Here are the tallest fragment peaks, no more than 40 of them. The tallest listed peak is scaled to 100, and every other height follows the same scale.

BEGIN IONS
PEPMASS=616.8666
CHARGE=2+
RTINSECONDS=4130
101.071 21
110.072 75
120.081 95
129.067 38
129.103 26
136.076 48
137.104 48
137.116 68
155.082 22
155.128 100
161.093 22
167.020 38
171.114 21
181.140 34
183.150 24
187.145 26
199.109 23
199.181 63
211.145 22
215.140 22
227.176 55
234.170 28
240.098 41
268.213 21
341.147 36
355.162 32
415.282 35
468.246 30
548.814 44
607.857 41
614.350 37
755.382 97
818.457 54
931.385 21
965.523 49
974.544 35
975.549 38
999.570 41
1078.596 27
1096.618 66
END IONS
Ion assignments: y1 at 155.128 | F immonium at 120.081 | y1-H2O at 137.116 | y9 at 1096.618 | b7 at 818.457 | b8 at 965.523 | y9 2+ at 548.814 | precursor-H2O 2+ at 607.857 | y8 at 999.570 | y3 at 415.282 | int(PEQ) at 355.162 | int(PEQI) at 468.246 | b2 at 234.170 | Q immonium at 101.071 | y2 at 268.213
Putative peptide: K(+8)PEQIVDFLK(+8), probability 99%
Mods: a heavy SILAC label on K1 and a heavy SILAC label on K10
Molecular formula: C45[13C]12H93N9[15N]4O16
Theoretical neutral mass: 1231.7147 Da
Error: +3.2 ppm
Backbone bonds with an ion: 5 of 9
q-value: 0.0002
From protein: Serine/threonine-protein phosphatase 6 regulatory subunit 3 (PPP6R3, Q5H9R7)
Organism: Homo sapiens
Precursor neutral mass: 1231.719 Da
Order taken from the database: E3-D7

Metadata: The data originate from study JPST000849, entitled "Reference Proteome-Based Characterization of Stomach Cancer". The analysed material came from Homo sapiens. Quantitative proteomic characterization of stomach (gastric) cancer cell lines using a SILAC-labelled reference proteome as an internal standard. Several gastric cancer cell lines (SNU-1, SNU-5, SNU-16, MKN-45, MKN-74) were analysed with replicates and peptide fractionation. Experimental condition: strain: SNU-16; material: cells; health: stomach cancer; fraction: fraction 6. The protein sample was treated with trypsin for digestion. Spectra were acquired by HCD fragmentation; the instrument was Q Exactive.